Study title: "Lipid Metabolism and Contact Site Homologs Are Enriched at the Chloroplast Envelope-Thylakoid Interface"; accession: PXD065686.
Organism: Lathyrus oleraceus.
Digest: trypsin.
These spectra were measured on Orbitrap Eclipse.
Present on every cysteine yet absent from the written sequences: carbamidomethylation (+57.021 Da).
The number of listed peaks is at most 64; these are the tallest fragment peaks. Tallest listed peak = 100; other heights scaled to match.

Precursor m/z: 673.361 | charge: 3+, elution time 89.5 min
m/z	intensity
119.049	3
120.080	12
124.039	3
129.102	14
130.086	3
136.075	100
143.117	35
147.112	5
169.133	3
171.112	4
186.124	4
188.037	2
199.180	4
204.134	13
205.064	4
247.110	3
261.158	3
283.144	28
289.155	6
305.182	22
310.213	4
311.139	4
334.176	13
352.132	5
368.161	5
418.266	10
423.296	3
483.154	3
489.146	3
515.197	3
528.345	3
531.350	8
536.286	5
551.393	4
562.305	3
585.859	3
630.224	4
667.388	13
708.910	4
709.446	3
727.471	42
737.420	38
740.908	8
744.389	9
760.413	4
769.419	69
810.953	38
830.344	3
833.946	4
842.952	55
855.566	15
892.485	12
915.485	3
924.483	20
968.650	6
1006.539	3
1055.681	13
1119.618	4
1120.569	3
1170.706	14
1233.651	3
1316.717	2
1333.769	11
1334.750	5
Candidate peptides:
  GLYFGM[Oxidation]YDSLKPVLLTGK | confident, 99%
Mods: oxidation on M6; Theoretical neutral mass: 2017.0594 Da; Share of listed intensity explained: 90%; Protein match: ADP/ATP translocase (KIW84_055775, A0A9D5AIV8); Protein positions: 263-280; Taxon: Pisum sativum; Measured neutral mass: 2017.061 Da
Assignments: 120.080 Imm-F, 129.102 y1-H2O, 130.086 y1-NH3, 136.075 Imm-Y, 143.117 a2, 147.112 y1, 171.112 b2, 186.124 y2-H2O, 204.134 y2, 205.064 internal GM[Oxidation], 283.144 internal YF-CO, 305.182 y3, 310.213 internal PVL, 311.139 internal YF, 334.176 b3, 352.132 internal FGM[Oxidation], 368.161 internal YFG, 418.266 y4, 423.296 internal PVLL, 483.154 internal GM[Oxidation]YD, 515.197 internal YFGM[Oxidation], 528.345 y10++, 531.350 y5, 562.305 y15+++, 585.859 y11++, 667.388 y12++, 708.910 y13-CH4SO++, 727.471 y7, 737.420 y14-CH4SO++, 740.908 y13++, 760.413 y14-H2O++, 769.419 y14++, 810.953 y15-CH4SO++, 833.946 y15-H2O++, 842.952 y15++, 855.566 y8, 892.485 y16-CH4SO++, 915.485 y16-H2O++, 924.483 y16++, 968.650 y9, 1055.681 y10, 1170.706 y11, 1333.769 y12